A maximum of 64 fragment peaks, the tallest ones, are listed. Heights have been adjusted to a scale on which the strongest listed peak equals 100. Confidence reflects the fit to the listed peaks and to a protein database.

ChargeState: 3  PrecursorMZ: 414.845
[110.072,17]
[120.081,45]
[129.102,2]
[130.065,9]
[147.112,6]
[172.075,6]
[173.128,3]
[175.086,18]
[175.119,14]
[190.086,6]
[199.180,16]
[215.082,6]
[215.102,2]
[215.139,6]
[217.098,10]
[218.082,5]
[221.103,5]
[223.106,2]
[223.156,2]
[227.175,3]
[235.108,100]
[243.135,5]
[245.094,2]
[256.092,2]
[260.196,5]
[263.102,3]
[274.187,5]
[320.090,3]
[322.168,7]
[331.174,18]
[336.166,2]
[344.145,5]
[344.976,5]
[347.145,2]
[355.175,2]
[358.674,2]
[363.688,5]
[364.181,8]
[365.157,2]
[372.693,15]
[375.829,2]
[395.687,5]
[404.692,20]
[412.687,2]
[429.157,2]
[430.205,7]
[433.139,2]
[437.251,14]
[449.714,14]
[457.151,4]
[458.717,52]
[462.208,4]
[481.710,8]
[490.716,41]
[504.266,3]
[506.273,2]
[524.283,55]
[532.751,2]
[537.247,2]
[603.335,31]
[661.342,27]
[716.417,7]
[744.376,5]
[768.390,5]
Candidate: DFGDM[Oxidation]HSYVR, probability 99%
PTMs: oxidation on M5
Chemical formula: C53H75N15O18S
Taxon: Homo sapiens
Stretches of unproven order: D1-F2
Fragment matches: imm. H at 110.072, imm. F at 120.081, y(1) at 175.119, a(2) at 235.108, b(2)-H2O at 245.094, b(2) at 263.102, y(2) at 274.187, internal GDM[Oxidation] at 320.090, y(5)-H2O++ at 322.168, y(5)++ at 331.174, y(6)-CH4SO++ at 372.693, y(6)-H2O++ at 395.687, y(6)++ at 404.692, y(7)-CH4SO++ at 430.205, y(3) at 437.251, internal GDM[Oxidation]H at 457.151, y(8)-CH4SO++ at 458.717, y(7)++ at 462.208, y(8)-H2O++ at 481.710, y(8)++ at 490.716, y(4)-H2O at 506.273, y(4) at 524.283, y(5) at 661.342, y(6)-CH4SO at 744.376

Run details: Material from Homo sapiens was analysed. Enzymatic digestion was performed using trypsin. Fragmented using HCD.